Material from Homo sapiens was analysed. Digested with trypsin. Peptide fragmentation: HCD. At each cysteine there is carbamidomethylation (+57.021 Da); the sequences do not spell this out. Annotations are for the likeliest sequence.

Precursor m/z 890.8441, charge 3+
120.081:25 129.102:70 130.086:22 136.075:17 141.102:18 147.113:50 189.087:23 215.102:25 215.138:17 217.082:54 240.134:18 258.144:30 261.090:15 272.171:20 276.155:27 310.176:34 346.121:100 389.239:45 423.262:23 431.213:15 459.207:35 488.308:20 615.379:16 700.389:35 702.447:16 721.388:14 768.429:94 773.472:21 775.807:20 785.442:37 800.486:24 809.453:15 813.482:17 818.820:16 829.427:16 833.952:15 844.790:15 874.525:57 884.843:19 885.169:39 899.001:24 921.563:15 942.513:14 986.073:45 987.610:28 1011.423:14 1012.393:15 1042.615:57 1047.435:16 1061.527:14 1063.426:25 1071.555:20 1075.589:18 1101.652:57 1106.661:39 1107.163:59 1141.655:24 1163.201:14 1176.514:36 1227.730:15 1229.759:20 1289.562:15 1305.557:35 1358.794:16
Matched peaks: y1 +K (147.113), y2 +E (276.155), y3 +L (389.239), y4 +V (488.308), y6 +TL (702.447), y7 +A (773.472), y8 +T (874.525), y9 +L (987.610), y10 +N (1101.652), y11 +K (1229.759), y11^2 (615.379), y12 +E (1358.794), y14^2 +KL (800.486), y16^2 +LE (921.563), y17^2 +E (986.073), y18^2 +I (1042.615), y19^2 +K (1106.661), y20^2 +I (1163.201), y20^3 (775.807), y21^2 +E (1227.730), y21^3 (818.820), b2 +SE (217.082), b3 +E (346.121), b4 +I (459.207), b6 +KI (700.389), b7 +E (829.427), b8 +L (942.513), b9 +E (1071.555), b12^2 +KLE (721.388), b13^2 +K (785.442), b15^2 +NL (899.001), b20^2 (1141.655), y1-H2O (129.102), y1-NH3 (130.086), y2-H2O (258.144), b14-NH3^2 (833.952), a2 (189.087), a4 (431.213), p-H2O^3 (884.843), p-NH3^3 (885.169), int(LT) (215.138), y19^2+i (1107.163)
Peptide: SEEIKIELEKLEKNLTATLVLEK [99%]
Formula: C119H208N28O40; Backbone bonds with an ion: 19 of 22; Protein: HAUS augmin-like complex subunit 1 (HAUS1, Q96CS2); Position in protein: 133-155; Taxon: Homo sapiens; Observed mass: 2669.510 Da